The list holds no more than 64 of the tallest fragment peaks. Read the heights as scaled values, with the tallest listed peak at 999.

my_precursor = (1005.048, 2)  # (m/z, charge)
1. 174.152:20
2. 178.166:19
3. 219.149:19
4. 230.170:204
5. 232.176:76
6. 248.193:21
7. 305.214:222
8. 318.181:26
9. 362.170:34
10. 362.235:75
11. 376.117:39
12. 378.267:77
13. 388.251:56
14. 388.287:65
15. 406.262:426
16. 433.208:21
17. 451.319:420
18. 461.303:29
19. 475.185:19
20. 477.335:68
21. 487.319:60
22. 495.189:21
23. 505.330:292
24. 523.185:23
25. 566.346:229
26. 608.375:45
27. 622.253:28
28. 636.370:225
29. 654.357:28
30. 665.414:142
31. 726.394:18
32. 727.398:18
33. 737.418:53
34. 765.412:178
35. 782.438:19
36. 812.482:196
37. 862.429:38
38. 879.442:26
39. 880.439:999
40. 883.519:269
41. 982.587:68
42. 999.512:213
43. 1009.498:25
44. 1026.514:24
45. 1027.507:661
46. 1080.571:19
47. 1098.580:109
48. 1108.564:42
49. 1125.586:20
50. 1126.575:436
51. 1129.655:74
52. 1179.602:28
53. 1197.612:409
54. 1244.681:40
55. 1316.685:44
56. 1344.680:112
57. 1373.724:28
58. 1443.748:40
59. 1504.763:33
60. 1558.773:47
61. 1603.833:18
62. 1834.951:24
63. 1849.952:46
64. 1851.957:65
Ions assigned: y1 = 451.319; y2 = 566.346; y3 = 665.414; y4 = 812.482; y5 = 883.519; y6 = 982.587; y7 = 1129.655; y8 = 1244.681; y9 = 1373.724; y10 = 1504.763; y11 = 1603.833; b1 = 406.262; b2 = 505.330; b3 = 636.370; b4 = 765.412; b5 = 880.439; b6 = 1027.507; b7 = 1126.575; b8 = 1197.612; b9 = 1344.680; b10 = 1443.748; b11 = 1558.773; b2-H2O = 487.319; b5-H2O = 862.429; b6-H2O = 1009.498; b7-H2O = 1108.564; b8-H2O = 1179.602; a1 = 378.267; a2 = 477.335; a3 = 608.375; a4 = 737.418; a6 = 999.512; a7 = 1098.580; a9 = 1316.685; internal-FVA = 318.181; internal-N[+0.9840]FV = 362.170; internal-MEN[+0.9840] = 376.117; internal-N[+0.9840]FVA = 433.208; internal-VMEN[+0.9840] = 475.185; internal-MEN[+0.9840]F = 523.185; tag ion = 305.214
Plausible peptides:
#1 [+304.2071]-TVMEN[+0.9840]FVAFVDK[+304.2071] | near certain, 99%
Modified residues: a TMTpro tag on the N-terminus, deamidation on N5 and a TMTpro tag on K12
Calculated monoisotopic mass: 2008.0836 Da
Matched intensity: 87%
Backbone bonds with an ion: 11 of 11
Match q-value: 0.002
Protein: Albumin (ALB, P02769)
Order not shown by the fragments: none

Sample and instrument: Taxonomy: Homo sapiens. Recorded for this sample: strain: IMR-90; material: lung fibroblast culture supernatant (secretome); method: TMT multiplexed, Orbitrap Fusion Lumos; extract: tryptic peptides. The digest was prepared with trypsin.